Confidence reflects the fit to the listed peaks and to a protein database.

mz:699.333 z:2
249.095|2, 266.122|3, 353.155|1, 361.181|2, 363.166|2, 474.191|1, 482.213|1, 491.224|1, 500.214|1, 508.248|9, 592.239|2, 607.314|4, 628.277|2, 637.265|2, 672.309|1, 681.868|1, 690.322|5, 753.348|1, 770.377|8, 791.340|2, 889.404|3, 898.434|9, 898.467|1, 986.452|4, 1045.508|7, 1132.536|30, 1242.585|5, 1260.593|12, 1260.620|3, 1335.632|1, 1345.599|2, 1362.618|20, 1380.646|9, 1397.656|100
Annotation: y3+ +GER 361.181, y4+ +F 508.248, y5+ +V 607.314, y6+ +Y 770.377, y7+ +Q 898.434, y8+ +F 1045.508, y9+ +S 1132.536, y10+ +Q 1260.593, b2+ +HQ 266.122, b3+ +S 353.155, b5+ +FQ 628.277, b6+ +Y 791.340, y4-NH3+ 491.224, y6-NH3+ 753.348, y10-H2O+ 1242.585, b2-NH3+ 249.095, b4-H2O+ 482.213, precursor-H2O++ 690.322, precursor+ 1397.656, QSF internal 363.166
Candidates:
- HQSFQYVFGER: 99%
Chemical formula: C64H88N18O18; Matched intensity: 80%; From protein: Uncharacterized protein (LOC116042790, A0A8C9WZR1); Position in protein: 1603-1613; Measured neutral mass: 1396.651 Da; Order taken from the database: G9-R11

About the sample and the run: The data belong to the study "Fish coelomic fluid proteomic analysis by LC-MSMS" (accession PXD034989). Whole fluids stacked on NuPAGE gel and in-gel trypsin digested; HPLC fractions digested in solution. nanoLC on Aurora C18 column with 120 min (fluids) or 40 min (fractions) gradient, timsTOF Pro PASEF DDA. Cleavage enzyme: trypsin. Spectra were acquired on timsTOF Pro.